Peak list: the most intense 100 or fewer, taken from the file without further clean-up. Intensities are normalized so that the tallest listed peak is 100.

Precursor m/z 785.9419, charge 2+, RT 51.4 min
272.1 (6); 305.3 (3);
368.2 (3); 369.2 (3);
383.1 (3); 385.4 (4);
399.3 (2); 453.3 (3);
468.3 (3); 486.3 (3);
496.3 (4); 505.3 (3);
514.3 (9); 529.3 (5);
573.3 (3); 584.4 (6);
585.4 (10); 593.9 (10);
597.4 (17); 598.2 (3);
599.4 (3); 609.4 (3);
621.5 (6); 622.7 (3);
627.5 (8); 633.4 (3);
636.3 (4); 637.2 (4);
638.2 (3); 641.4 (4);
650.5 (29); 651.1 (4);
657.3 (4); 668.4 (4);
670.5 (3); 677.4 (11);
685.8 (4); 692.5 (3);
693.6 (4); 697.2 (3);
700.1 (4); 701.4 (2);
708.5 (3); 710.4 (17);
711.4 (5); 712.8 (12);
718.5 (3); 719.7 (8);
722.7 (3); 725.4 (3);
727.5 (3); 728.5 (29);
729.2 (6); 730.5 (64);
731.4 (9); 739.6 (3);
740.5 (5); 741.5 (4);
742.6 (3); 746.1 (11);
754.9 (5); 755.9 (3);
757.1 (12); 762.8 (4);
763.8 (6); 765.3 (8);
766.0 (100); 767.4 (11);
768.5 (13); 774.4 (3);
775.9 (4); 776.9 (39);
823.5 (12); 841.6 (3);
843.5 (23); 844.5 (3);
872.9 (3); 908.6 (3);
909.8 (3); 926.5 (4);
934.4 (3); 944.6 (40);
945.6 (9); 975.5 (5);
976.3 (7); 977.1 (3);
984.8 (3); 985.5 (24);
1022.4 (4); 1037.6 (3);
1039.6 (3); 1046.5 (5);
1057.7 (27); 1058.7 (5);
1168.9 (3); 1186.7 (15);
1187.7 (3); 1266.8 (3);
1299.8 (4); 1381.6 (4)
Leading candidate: DGVLELTLPKAESAK, high
PTMs: none
Precursor mass error: +5.0 ppm
Explained intensity: 49%
Organism: Acidithiobacillus caldus
Precursor neutral mass: 1569.869 Da
Assignments:
| m/z | ion |
|---|---|
| 272.1 | b3 |
| 305.3 | y3 |
| 385.4 | b4 |
| 486.3 | a5 |
| 496.3 | b5-H2O |
| 505.3 | y5 |
| 514.3 | b5 |
| 593.9 | y11 2+ |
| 609.4 | b6-H2O |
| 627.5 | b6 |
| 633.4 | y6 |
| 650.5 | y12 2+ |
| 677.4 | b13 2+ |
| 710.4 | b7-H2O |
| 711.4 | b7-H2O M+1 |
| 728.5 | b7 |
| 730.5 | y7 |
| 731.4 | y7 M+1 |
| 776.9 | precursor-H2O 2+ |
| 823.5 | b8-H2O |
| 841.6 | b8 |
| 843.5 | y8 |
| 844.5 | y8 M+1 |
| 926.5 | y9-H2O |
| 944.6 | y9 |
| 945.6 | y9 M+1 |
| 1039.6 | y10-H2O |
| 1057.7 | y10 |
| 1058.7 | y10 M+1 |
| 1186.7 | y11 |
| 1187.7 | y11 M+1 |
| 1266.8 | b12 |
| 1299.8 | y12 |

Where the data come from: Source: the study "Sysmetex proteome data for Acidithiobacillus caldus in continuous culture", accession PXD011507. Species of origin: Acidithiobacillus caldus. Sample conditions: strain: DSM 8584; genome: GCF_000175575.2; setting: axenic continuous culture, 38 °C; medium: Mackintosh basal salt medium with 5 mM potassium tetrathionate, pH 2.0. For digestion, trypsin was used. Instrument: LTQ Orbitrap Elite, CID. Fragment tolerance: 0.5 m/z.